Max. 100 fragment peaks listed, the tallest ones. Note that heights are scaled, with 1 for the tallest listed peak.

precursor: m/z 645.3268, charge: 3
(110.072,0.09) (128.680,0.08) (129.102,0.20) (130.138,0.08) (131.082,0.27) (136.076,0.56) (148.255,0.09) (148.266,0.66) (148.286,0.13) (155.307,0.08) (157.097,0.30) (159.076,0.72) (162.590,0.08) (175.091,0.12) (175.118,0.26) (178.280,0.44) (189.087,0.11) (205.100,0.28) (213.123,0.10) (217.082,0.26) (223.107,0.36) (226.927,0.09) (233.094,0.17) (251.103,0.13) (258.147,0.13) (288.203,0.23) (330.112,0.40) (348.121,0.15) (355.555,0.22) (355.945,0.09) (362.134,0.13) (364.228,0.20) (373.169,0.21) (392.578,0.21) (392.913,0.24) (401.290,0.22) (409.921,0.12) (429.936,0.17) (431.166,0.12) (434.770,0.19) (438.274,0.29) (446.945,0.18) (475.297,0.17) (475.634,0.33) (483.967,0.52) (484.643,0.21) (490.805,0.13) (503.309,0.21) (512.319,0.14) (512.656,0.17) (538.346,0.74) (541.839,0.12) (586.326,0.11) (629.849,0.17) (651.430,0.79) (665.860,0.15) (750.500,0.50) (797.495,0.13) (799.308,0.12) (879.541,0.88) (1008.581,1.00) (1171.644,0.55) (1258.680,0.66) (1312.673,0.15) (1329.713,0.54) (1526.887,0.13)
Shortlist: {"TGVDTMASYEEVLHLLR": "very high"}
Modifications: none
Chemical formula: C84H136N22O28S
Calculated mass: 1932.9615 Da
Intensity explained: 63%
Cleavages seen: 14 of 16
From protein: Calsyntenin-1 (CLSTN1, O94985)
Observed mass: 1932.959 Da
Termini: one end was not made by the enzyme
Matched peaks: 110.07 imm. H | 129.10 internal GV-CO | 131.08 a2 | 136.08 imm. Y | 157.10 internal GV | 159.08 b2 | 175.12 y1 | 189.09 internal DT-CO | 205.10 internal TM-CO | 217.08 internal DT | 223.11 internal SY-CO | 233.09 internal TM | 251.10 internal SY | 258.15 b3 | 288.20 y2 | 330.11 internal DTM-H2O | 348.12 internal DTM | 373.17 b4 | 401.29 y3 | 538.35 y4 | 586.33 y9++ | 629.85 y10++ | 651.43 y5 | 750.50 y6 | 879.54 y7 | 1008.58 y8 | 1171.64 y9 | 1258.68 y10 | 1312.67 y11-NH3 | 1329.71 y11

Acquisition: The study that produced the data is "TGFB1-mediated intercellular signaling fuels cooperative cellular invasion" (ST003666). The sample derives from Homo sapiens. Sample conditions: material: conditioned medium; strain: follower subpopulation. Protease used: trypsin. Instrument: Thermo Orbitrap Fusion Lumos Tribrid (fragmentation by HCD).